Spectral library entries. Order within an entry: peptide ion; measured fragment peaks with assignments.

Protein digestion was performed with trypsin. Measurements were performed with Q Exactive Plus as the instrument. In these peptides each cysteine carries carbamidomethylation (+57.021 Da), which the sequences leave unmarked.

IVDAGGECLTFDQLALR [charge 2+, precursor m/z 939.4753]
<pre>
138.05 / 17;
175.12 / 15 "y1";
185.16 / 44 "a2";
204.09 / 12;
213.16 / 18 "b2";
286.14 / 10 "internal VDA";
328.18 / 77 "b3";
359.24 / 11 "y3";
600.38 / 62 "y5";
715.40 / 35 "y6";
862.47 / 61 "y7";
963.52 / 100 "y8";
1076.60 / 59 "y9";
1236.64 / 84 "y10";
1365.70 / 13 "y11";
1422.70 / 51 "y12";
1479.72 / 79 "y13";
1550.74 / 16 "y14";
1665.77 / 55 "y15";
1666.81 / 14
</pre>
How sure: very strong, 99%

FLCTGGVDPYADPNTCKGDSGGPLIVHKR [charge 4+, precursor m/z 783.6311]
<pre>
216.10 / 17 "internal NT";
231.10 / 11;
233.13 / 32 "internal PY-CO";
233.16 / 76 "a2";
234.09 / 22 "internal CT-CO";
261.12 / 21 "internal PY";
261.16 / 42 "b2";
262.08 / 24 "internal CT";
287.17 / 18;
301.09 / 6;
303.21 / 17 "y2";
329.14 / 11 "internal GGVD";
330.18 / 6;
332.16 / 6 "internal PYA";
376.13 / 15 "internal NTC";
421.19 / 27 "b3";
430.19 / 17;
440.27 / 33 "y3";
447.19 / 66 "internal DPYA";
481.20 / 10;
539.34 / 52 "y4";
562.21 / 20;
590.22 / 18;
601.28 / 5;
652.43 / 35 "y5";
773.32 / 15;
850.37 / 19 "b8";
862.56 / 13 "y7";
909.48 / 6 "y17-H2O++";
909.97 / 11 "y17-NH3++";
918.48 / 100 "y17++";
975.99 / 24 "y18++";
1011.51 / 25 "y19++";
1063.64 / 32 "y10";
1093.05 / 14 "y20++";
1141.57 / 48 "y21++";
1199.08 / 13 "y22++";
1235.68 / 27 "y12";
1236.70 / 20;
1835.96 / 6 "y17"
</pre>
How sure: very strong, 99%

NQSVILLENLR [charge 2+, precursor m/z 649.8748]
<pre>
97.45 / 13;
110.07 / 28;
120.08 / 45;
129.10 / 10;
132.08 / 45;
136.08 / 20;
147.11 / 22;
175.12 / 27 "y1";
199.18 / 8;
209.05 / 12;
226.08 / 28 "b2-NH3";
243.11 / 48 "b2";
295.10 / 13;
312.13 / 42 "b3-H2O";
330.14 / 8 "b3";
402.25 / 14 "y3";
411.20 / 14 "b4-H2O";
531.29 / 12 "y4";
621.31 / 9;
644.37 / 34 "y5";
757.46 / 72 "y6";
870.54 / 99 "y7";
969.61 / 43 "y8";
1056.63 / 100 "y9"
</pre>
How sure: very strong, 99%